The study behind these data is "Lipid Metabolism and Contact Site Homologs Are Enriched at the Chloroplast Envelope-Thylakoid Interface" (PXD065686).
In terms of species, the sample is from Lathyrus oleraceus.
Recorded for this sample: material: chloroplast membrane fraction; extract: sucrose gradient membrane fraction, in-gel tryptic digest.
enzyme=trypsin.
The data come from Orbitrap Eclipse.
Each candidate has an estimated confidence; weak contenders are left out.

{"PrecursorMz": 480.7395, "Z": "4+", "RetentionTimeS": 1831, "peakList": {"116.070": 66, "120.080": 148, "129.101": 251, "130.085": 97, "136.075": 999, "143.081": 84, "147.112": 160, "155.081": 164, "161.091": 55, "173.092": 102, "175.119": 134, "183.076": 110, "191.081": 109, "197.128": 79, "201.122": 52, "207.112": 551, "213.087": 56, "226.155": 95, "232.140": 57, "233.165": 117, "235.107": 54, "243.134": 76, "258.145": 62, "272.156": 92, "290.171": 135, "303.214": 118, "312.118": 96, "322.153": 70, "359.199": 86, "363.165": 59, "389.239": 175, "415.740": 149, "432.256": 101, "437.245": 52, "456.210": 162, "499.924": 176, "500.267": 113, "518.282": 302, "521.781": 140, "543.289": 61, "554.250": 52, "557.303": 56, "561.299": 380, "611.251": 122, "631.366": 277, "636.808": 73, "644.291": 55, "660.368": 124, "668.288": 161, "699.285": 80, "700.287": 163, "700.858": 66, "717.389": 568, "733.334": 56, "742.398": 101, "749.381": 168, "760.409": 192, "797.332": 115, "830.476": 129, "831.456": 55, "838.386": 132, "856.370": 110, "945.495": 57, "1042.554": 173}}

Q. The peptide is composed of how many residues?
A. 17 residues.

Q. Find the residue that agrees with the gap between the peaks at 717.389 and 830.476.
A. The observed gap, 113.087, agrees with the residue mass of leucine or isoleucine (L/I), 113.084.

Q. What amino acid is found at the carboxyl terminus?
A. It is arginine (R).

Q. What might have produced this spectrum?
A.
1) AYSTPKDDPDLGVEEKR	0.99

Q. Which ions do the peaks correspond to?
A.
136.075	Y immonium
175.119	y1
207.112	a2
213.087	int(DP)
226.155	int(PK)
235.107	b2
258.145	int(EK)
303.214	y2
359.199	y6++
415.740	y7++
432.256	y3
456.210	int(PKDD)
499.924	y13+++
521.781	y9++
543.289	y4-H2O
561.299	y4
636.808	y11++
660.368	y5
668.288	int(PKDDPD)
700.858	y12++
717.389	y6
749.381	y13++
830.476	y7
945.495	y8
1042.554	y9

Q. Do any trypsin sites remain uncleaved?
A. No cut occurred after K6 and K16, so the count is 2.

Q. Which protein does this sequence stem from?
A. Ascorbate transporter (KIW84_045294, A0A9D4XMV0, Pisum sativum), residues 357 to 373.